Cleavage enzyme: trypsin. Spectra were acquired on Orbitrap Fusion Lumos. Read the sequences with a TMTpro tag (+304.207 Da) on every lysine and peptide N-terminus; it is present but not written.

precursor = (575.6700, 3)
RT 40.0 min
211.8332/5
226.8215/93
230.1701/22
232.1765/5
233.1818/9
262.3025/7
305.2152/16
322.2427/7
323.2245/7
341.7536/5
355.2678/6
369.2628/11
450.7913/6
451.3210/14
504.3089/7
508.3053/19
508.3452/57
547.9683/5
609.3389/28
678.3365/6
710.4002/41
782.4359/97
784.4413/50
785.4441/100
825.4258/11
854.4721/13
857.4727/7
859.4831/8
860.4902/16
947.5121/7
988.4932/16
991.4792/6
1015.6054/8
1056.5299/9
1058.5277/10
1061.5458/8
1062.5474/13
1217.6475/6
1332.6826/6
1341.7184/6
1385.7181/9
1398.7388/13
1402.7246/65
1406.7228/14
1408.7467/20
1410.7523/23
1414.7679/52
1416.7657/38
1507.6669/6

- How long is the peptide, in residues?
  Length: 7 residues.

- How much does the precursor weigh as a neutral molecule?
  With 1.00728 as the proton mass, (m/z − 1.00728) × 3 = 1723.988 Da.

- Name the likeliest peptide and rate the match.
  KYDSDGK - 0.99

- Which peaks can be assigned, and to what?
  tag ion	305.2152
b1^2+	369.2628
b2^2+	450.7913
y1	451.3210
b3^2+	508.3053
y2	508.3452
b5^2+	609.3389
y4	710.4002
y5	825.4258
y6	988.4932
b3	1015.6054
b5	1217.6475

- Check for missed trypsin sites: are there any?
  The sequence shows 1: after K1.